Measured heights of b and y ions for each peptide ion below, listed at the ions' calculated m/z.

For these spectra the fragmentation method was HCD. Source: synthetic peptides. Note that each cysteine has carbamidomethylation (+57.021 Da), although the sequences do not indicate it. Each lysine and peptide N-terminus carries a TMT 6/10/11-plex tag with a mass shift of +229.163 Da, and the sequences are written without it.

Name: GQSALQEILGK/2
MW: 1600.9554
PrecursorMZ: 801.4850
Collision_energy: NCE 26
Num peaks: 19
287.192 120 b1
376.276 340 y1
415.250 370 b2
433.297 999 y2
502.282 210 b3
546.381 749 y3
573.319 370 b4
659.465 509 y4
686.403 430 b5
788.508 270 y5
814.462 320 b6
916.567 380 y6
943.505 579 b7
1029.651 370 y7
1056.589 569 b8
1100.688 220 y8
1169.673 589 b9
1187.720 220 y9
1226.694 220 b10

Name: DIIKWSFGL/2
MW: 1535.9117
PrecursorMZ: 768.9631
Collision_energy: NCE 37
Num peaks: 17
132.102 20 y1
189.123 40 y2
336.192 30 y3
345.197 829 b1
458.281 569 b2
464.815 719 b4^2+
557.855 559 b5^2+
571.365 460 b3
601.371 999 b6^2+
674.905 390 b7^2+
703.416 390 b8^2+
928.623 60 b4
966.561 350 y6
1079.645 220 y7
1114.703 30 b5
1192.729 200 y8
1201.734 30 b6

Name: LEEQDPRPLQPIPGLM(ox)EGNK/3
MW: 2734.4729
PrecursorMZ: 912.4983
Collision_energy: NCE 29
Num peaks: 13
343.254 50 b1
376.276 30 y1
472.297 40 b2
545.792 30 y8^2+
547.340 50 y3
601.339 40 b3
602.334 10 y9^2+
676.383 20 y4
729.398 30 b4
823.459 30 b12^2+
844.425 999 b5
946.535 340 y15^2+
1090.576 40 y8